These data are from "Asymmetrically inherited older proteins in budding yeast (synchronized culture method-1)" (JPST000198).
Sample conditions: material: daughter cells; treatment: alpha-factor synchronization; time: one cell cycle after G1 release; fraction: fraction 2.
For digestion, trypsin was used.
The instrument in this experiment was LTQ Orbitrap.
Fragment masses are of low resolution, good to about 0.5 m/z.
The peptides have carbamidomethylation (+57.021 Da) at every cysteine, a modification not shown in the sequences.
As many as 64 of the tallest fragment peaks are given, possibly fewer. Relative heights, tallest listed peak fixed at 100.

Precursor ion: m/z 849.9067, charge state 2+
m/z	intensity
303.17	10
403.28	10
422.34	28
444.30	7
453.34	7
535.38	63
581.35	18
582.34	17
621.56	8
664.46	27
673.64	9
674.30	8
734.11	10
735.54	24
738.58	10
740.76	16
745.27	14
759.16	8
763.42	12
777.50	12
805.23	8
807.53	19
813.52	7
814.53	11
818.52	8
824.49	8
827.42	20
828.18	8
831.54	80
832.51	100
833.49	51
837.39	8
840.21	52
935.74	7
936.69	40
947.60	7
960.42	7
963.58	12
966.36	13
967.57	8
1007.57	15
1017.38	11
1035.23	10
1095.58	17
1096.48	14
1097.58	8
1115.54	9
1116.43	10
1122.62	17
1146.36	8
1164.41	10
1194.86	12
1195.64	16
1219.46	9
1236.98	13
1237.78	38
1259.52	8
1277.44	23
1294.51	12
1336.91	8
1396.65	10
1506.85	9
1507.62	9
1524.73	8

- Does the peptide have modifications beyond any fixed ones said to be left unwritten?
  Yes, the peptide has a heavy SILAC label on R16.

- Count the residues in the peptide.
  Length: 16 residues.

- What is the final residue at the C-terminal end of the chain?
  Residue: arginine (R).

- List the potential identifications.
    SMGSVDDASNAEILQR[Label:13C(6)] (0.99)

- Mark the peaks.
  422.34,y3
535.38,y4
664.46,y5
735.54,y6
936.69,y8
1007.57,y9
1122.62,y10
1237.78,y11
1336.91,y12
763.42,b8
1164.41,b12
1277.44,b13
831.54,y7-H2O
832.51,y7-NH3
444.30,b5-H2O
674.30,b7-H2O
745.27,b8-H2O
1017.38,b11-H2O
1259.52,b13-H2O
833.49,y7-NH3 iso1

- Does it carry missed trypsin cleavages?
  Missed cleavages: none.